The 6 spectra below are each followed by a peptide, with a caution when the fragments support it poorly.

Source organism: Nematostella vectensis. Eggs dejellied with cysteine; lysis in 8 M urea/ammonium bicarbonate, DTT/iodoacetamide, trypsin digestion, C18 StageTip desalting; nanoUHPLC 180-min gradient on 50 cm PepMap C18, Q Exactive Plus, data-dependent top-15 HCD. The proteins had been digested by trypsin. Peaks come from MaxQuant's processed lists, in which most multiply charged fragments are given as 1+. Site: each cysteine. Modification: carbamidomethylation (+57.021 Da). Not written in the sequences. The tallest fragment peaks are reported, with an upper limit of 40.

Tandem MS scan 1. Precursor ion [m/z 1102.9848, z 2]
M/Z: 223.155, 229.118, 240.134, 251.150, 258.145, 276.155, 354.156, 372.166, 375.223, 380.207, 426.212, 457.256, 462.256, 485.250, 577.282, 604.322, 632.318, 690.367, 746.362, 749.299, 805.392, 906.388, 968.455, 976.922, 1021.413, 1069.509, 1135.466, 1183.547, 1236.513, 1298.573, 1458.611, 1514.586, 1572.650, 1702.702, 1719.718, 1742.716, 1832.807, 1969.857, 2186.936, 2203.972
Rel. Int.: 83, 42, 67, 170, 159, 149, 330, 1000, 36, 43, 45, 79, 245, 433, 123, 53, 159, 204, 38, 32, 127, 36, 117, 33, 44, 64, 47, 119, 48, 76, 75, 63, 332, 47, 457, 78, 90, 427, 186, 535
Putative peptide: SFHLFNCDNTYDLDSVEK selected as M+1 (99%)
Labelled peaks: y2 (276.16); y3 (375.22); y4 (462.26); y5 (577.28); y6 (690.37); y7 (805.39); y8 (968.46); y9 (1069.51); y10 (1183.55); y11 (1298.57); y12 (1458.61); y13 (1572.65); y14 (1719.72); y15 (1832.81); y16 (1969.86); b3 (372.17); b4 (485.25); b5 (632.32); b6 (746.36); b7 (906.39); b8 (1021.41); b9 (1135.47); b10 (1236.51); b12 (1514.59); b14 (1742.72); y2-H2O (258.15); y14-NH3 (1702.70); y16-NH3++ (976.92); b3-H2O (354.16); b12-NH3++ (749.30); a4 (457.26); a5 (604.32); p (2203.97); int. HL-CO (223.16); int. DL (229.12); int. HL (251.15)

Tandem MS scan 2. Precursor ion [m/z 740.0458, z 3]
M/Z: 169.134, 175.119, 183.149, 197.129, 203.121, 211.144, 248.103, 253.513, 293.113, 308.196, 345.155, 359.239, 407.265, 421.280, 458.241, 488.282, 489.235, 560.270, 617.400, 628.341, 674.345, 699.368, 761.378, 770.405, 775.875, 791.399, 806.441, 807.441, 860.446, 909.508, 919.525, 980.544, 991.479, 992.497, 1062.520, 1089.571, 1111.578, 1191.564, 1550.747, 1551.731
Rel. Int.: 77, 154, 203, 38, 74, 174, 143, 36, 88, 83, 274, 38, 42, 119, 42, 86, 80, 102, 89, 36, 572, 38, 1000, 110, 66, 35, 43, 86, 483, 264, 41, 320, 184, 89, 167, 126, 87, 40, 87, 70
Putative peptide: (carb)-GFPLPLPVYEAMVSGEEALR (85%)
Labelled peaks: y1 (175.12); y3 (359.24); y4 (488.28); y6 (674.35); y7 (761.38); y8 (860.45); y9 (991.48); y10 (1062.52); y11 (1191.56); y14 (1550.75); y14++ (775.88); b2 (248.10); b3 (345.16); b4 (458.24); int. PV-CO (169.13); int. PL-CO (183.15); int. PV (197.13); int. PL (211.14); int. YE (293.11); int. PLP (308.20); int. PLPV (407.27); int. PLPL (421.28); int. PVYE (489.24); int. PVYEA (560.27); int. PLPLPV (617.40); int. PLPVYE (699.37)

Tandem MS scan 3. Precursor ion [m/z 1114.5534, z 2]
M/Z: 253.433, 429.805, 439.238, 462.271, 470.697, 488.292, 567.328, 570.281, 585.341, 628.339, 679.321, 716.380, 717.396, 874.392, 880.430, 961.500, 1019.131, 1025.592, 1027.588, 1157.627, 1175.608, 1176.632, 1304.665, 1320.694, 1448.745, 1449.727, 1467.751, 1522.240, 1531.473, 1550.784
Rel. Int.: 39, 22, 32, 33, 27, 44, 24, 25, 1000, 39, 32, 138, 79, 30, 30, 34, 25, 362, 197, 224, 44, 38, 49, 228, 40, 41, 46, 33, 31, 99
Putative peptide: IMGTEFTQYMPLVMPPLMK selected as M+1 (75%); alternatively IMGTEFTQ(deam)YMPLVMPPLMK (15%)
Labelled peaks (first sequence): y4 (488.29); y5 (585.34); y6 (716.38); y9 (1025.59); b6 (679.32); int. MPPL (439.24)

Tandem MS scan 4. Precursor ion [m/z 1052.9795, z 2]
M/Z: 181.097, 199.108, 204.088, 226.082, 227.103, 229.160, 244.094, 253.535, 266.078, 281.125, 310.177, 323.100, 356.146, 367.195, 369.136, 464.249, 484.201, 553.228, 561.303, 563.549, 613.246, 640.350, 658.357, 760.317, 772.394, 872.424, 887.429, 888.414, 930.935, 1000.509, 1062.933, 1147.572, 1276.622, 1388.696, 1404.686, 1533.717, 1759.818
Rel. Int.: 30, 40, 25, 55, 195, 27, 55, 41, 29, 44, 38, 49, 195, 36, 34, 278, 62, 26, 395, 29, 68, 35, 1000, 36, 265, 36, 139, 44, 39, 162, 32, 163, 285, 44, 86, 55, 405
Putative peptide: ENTPEEQEFLDNPPPGYK selected as M+1 (99%)
Labelled peaks: y2 (310.18); y3 (367.20); y4 (464.25); y5 (561.30); y6 (658.36); y7 (772.39); y8 (887.43); y9 (1000.51); y10 (1147.57); y11 (1276.62); y12 (1404.69); y13 (1533.72); y15 (1759.82); y16++ (930.94); b2 (244.09); b2-H2O (226.08); b5-H2O (553.23); int. TP-H2O (181.10); int. TP (199.11); int. PE (227.10); int. PEE (356.15); int. PEEQ (484.20); int. PEEQE (613.25); int. PEEQEF (760.32)

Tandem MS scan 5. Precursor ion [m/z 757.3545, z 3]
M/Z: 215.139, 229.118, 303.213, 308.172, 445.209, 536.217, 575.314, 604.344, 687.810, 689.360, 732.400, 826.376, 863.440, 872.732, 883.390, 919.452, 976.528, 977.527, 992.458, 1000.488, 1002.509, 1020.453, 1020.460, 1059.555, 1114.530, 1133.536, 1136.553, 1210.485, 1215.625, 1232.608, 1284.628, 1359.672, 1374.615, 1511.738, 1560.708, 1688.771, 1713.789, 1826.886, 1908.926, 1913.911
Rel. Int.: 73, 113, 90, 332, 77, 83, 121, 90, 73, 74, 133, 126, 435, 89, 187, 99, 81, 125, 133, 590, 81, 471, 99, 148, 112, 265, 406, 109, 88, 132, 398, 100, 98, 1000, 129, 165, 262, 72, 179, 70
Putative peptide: GDGMAGHNFWHWALYHIEK selected as M+1 (60%)
Labelled peaks: y5 (689.36); y8 (1059.56); y14++ (919.45); y15 (1908.93); b11 (1210.49); y11-H2O (1511.74)

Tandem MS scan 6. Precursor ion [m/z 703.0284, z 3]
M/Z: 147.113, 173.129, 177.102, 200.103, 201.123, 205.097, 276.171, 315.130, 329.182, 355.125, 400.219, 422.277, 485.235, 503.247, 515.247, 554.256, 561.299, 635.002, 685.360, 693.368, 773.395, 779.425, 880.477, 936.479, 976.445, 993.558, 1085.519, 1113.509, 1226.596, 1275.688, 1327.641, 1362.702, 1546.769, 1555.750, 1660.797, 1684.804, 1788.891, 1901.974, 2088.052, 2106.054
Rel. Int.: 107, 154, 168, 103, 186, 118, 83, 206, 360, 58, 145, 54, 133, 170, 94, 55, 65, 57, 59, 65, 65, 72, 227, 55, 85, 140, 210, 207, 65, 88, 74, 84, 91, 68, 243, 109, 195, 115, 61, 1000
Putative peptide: GFLKDCPTGHLTVEEFKK selected as M+1 (99%)
Labelled peaks: y1 (147.11); y3 (422.28); y6 (779.43); y7 (880.48); y8 (993.56); y12++ (693.37); y13++ (773.40); y14 (1660.80); y15 (1788.89); y16 (1901.97); b2 (205.10); b5 (561.30); b9 (976.45); b10 (1113.51); b11 (1226.60); b12 (1327.64); b14 (1555.75); b15 (1684.80); a2 (177.10); a10 (1085.52); p (2106.05)